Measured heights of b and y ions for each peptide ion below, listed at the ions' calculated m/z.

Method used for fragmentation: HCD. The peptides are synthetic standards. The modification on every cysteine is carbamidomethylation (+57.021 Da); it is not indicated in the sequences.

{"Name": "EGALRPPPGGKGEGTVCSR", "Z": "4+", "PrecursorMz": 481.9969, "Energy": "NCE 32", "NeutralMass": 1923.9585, "mz": [175.119, 187.071, 211.594, 261.129, 262.151, 312.677, 402.196, 422.182, 434.547, 466.898, 497.243, 518.932, 521.250, 525.753, 527.294, 554.264, 556.626, 580.305, 599.313, 602.791, 622.298, 651.317, 679.319, 699.843, 808.362, 865.383, 1107.521], "rel": [5, 3, 2, 3, 8, 2, 4, 48, 12, 10, 5, 22, 15, 6, 2, 29, 13, 10, 16, 100, 6, 22, 14, 6, 5, 19, 2], "label": ["y_1", "b_2", "y_3^2", "y_4^2", "y_2", "b_6^2", "y_12^3", "y_3", "y_13^3", "y_14^3", "y_9^2", "y_15^3", "y_4", "y_10^2", "b_5", "y_11^2", "y_16^3", "y_17^3", "y_18^3", "y_12^2", "y_5", "y_13^2", "y_6", "y_14^2", "y_7", "y_8", "y_11"]}

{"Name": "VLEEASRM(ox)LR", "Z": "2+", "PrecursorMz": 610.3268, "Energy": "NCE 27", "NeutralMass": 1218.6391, "mz": [175.119, 213.160, 342.202, 375.208, 435.238, 439.729, 471.245, 504.251, 542.282, 560.793, 785.415, 1045.535], "rel": [80, 50, 18, 49, 11, 100, 14, 16, 9, 10, 13, 32], "label": ["y_1", "b_2", "b_3", "y_6^2", "y_3", "y_7^2", "b_4", "y_8^2", "b_5", "y_9^2", "b_7", "b_9"]}

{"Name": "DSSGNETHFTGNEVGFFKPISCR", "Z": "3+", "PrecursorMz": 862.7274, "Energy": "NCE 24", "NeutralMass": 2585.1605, "mz": [175.119, 316.663, 347.120, 380.710, 422.182, 454.245, 461.163, 527.779, 535.266, 556.289, 590.205, 605.824, 632.318, 670.345, 688.771, 691.253, 738.305, 755.877, 760.413, 766.816, 806.401, 828.312, 840.350, 879.935, 907.482, 913.884, 948.465, 975.380, 998.989, 1054.550, 1063.510, 1076.428, 1111.572, 1120.531, 1133.449, 1149.042, 1192.558, 1210.640, 1376.535, 1475.603, 1532.625, 1679.693, 1826.762], "rel": [7, 6, 2, 10, 2, 5, 3, 11, 2, 15, 5, 22, 100, 3, 20, 6, 7, 11, 25, 13, 28, 12, 10, 40, 21, 5, 38, 12, 34, 5, 10, 6, 28, 5, 2, 6, 3, 4, 13, 10, 8, 5, 6], "label": ["y_1", "y_5^2", "b_4", "y_6^2", "y_3", "y_7^2", "b_5", "y_8^2", "y_4", "y_9^2", "b_6", "y_10^2", "y_5", "y_11^2", "b_13^2", "b_7", "b_14^2", "y_13^2", "y_6", "b_15^2", "y_14^2", "b_8", "b_16^2", "y_15^2", "y_7", "b_17^2", "y_16^2", "b_9", "y_17^2", "y_8", "y_18^2", "b_10", "y_9", "y_19^2", "b_11", "y_20^2", "y_21^2", "y_10", "b_13", "b_14", "b_15", "b_16", "b_17"]}

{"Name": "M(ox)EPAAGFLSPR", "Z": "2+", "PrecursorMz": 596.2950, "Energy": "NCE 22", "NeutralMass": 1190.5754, "mz": [272.172, 277.085, 359.204, 374.138, 445.175, 458.256, 472.288, 516.212, 573.234, 619.356, 676.378, 720.302, 747.415, 818.452, 833.386, 915.505, 920.418, 1044.547], "rel": [5, 52, 8, 2, 5, 78, 5, 9, 2, 3, 20, 3, 9, 4, 4, 100, 3, 2], "label": ["y_2", "b_2", "y_3", "b_3", "b_4", "y_9^2", "y_4", "b_5", "b_6", "y_5", "y_6", "b_7", "y_7", "y_8", "b_8", "y_9", "b_9", "y_10"]}

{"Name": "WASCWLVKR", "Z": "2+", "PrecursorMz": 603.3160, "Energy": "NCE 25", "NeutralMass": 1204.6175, "mz": [175.119, 258.124, 303.214, 345.156, 402.282, 474.758, 505.186, 510.276, 515.366, 691.266, 701.446, 804.350, 861.476, 903.418, 948.508, 1019.545], "rel": [29, 39, 15, 11, 15, 87, 6, 39, 19, 5, 16, 5, 17, 8, 100, 26], "label": ["y_1", "b_2", "y_2", "b_3", "y_3", "y_7^2", "b_4", "y_8^2", "y_4", "b_5", "y_5", "b_6", "y_6", "b_7", "y_7", "y_8"]}

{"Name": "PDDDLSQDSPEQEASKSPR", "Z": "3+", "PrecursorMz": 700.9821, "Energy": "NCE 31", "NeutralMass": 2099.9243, "mz": [175.119, 213.087, 272.172, 328.114, 359.204, 443.141, 564.786, 574.331, 608.302, 643.257, 645.368, 665.815, 729.845, 773.361, 829.903, 887.416, 902.469, 944.930, 1002.443, 1128.564, 1215.596], "rel": [33, 32, 24, 47, 32, 69, 68, 35, 75, 20, 35, 52, 31, 100, 37, 24, 28, 35, 53, 32, 21], "label": ["y_1", "b_2", "y_2", "b_3", "y_3", "b_4", "y_10^2", "y_5", "y_11^2", "b_6", "y_6", "y_12^2", "y_13^2", "y_14^2", "y_15^2", "y_16^2", "y_8", "y_17^2", "y_18^2", "y_10", "y_11"]}

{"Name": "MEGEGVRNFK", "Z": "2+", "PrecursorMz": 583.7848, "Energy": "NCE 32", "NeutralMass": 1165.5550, "mz": [147.113, 261.090, 294.181, 318.112, 360.711, 408.224, 425.233, 437.198, 447.154, 453.743, 504.176, 518.265, 564.325, 663.394, 720.415, 759.345, 849.458, 873.388, 906.479, 1020.457, 1035.522], "rel": [25, 52, 6, 17, 5, 4, 3, 2, 5, 50, 1, 40, 13, 5, 41, 3, 11, 9, 100, 9, 29], "label": ["y_1", "b_2", "y_2", "b_3", "y_6^2", "y_3", "y_7^2", "b_8^2", "b_4", "y_8^2", "b_5", "y_9^2", "y_4", "y_5", "y_6", "b_7", "y_7", "b_8", "y_8", "b_9", "y_9"]}

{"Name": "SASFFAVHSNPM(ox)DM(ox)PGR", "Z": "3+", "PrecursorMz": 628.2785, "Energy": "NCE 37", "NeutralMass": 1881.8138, "mz": [159.076, 165.100, 175.119, 232.140, 246.108, 329.193, 393.177, 418.175, 476.229, 573.272, 587.242, 591.255, 611.282, 636.777, 672.295, 710.351, 738.291, 745.829, 819.364, 835.344, 862.880, 949.387, 1036.419, 1145.537, 1173.478, 1272.546], "rel": [100, 1, 13, 2, 26, 32, 2, 20, 37, 2, 18, 15, 5, 3, 6, 1, 4, 6, 2, 22, 2, 7, 18, 3, 7, 2], "label": ["b_2", "y_3^2", "y_1", "y_2", "b_3", "y_3", "b_4", "y_7^2", "y_4", "b_11^2", "y_10^2", "y_5", "b_6", "y_11^2", "y_12^2", "b_7", "y_6", "y_13^2", "y_14^2", "y_7", "y_15^2", "y_8", "y_9", "b_11", "y_10", "y_11"]}

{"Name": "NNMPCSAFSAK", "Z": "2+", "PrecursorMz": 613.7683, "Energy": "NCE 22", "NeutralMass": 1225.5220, "mz": [147.113, 218.150, 229.093, 305.182, 360.134, 434.205, 452.250, 457.186, 499.725, 523.287, 556.747, 610.320, 770.350, 775.286, 867.403, 922.355, 998.443, 1009.387], "rel": [2, 1, 56, 3, 34, 12, 2, 1, 11, 1, 2, 3, 4, 1, 100, 1, 16, 1], "label": ["y_1", "y_2", "b_2", "y_3", "b_3", "y_8^2", "y_4", "b_4", "y_9^2", "y_5", "y_10^2", "y_6", "y_7", "b_7", "y_8", "b_8", "y_9", "b_9"]}

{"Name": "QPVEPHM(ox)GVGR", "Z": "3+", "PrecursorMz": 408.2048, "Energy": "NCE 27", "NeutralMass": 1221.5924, "mz": [175.119, 226.119, 232.140, 268.136, 325.187, 331.209, 336.666, 385.192, 388.230, 449.714, 454.230, 499.248, 524.748, 535.266, 547.774, 672.325, 769.377, 898.420], "rel": [2, 1, 3, 1, 1, 1, 32, 100, 20, 5, 1, 7, 1, 17, 1, 4, 4, 1], "label": ["y_1", "b_2", "y_2", "y_5^2", "b_3", "y_3", "y_6^2", "y_7^2", "y_4", "y_8^2", "b_4", "y_9^2", "b_10^2", "y_5", "y_10^2", "y_6", "y_7", "y_8"]}

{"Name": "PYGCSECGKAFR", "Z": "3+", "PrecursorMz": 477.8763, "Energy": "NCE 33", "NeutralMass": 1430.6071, "mz": [175.119, 261.123, 261.163, 289.674, 318.145, 322.187, 369.689, 393.224, 434.211, 477.727, 521.319, 557.742, 565.208, 578.341, 586.253, 667.784, 694.250, 738.372, 867.414, 954.446, 1114.477, 1171.498], "rel": [18, 12, 1, 2, 5, 12, 14, 39, 4, 25, 9, 33, 2, 39, 100, 60, 2, 40, 19, 42, 4, 6], "label": ["y_1", "b_2", "y_4^2", "y_5^2", "b_3", "y_2", "y_6^2", "y_3", "y_7^2", "y_8^2", "y_4", "y_9^2", "b_5", "y_5", "y_10^2", "y_11^2", "b_6", "y_6", "y_7", "y_8", "y_9", "y_10"]}

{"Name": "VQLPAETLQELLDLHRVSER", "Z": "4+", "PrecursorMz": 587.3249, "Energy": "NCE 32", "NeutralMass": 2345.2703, "mz": [175.119, 228.134, 341.218, 391.194, 392.215, 438.271, 448.757, 498.939, 506.270, 509.308, 562.812, 619.354, 638.351, 669.360, 683.875, 707.055, 739.398, 747.905, 804.447, 852.483, 854.971, 896.506, 919.492, 955.010, 1003.537], "rel": [15, 86, 17, 1, 2, 1, 33, 1, 17, 4, 35, 43, 13, 84, 85, 24, 64, 100, 28, 4, 28, 3, 29, 30, 13], "label": ["y_1", "b_2", "b_3", "y_3", "y_6^2", "b_4", "y_7^2", "y_12^3", "y_8^2", "b_5", "y_9^2", "y_10^2", "b_6", "y_17^3", "y_11^2", "y_18^3", "b_7", "y_12^2", "y_13^2", "b_8", "y_14^2", "y_7", "y_15^2", "y_16^2", "y_17^2"]}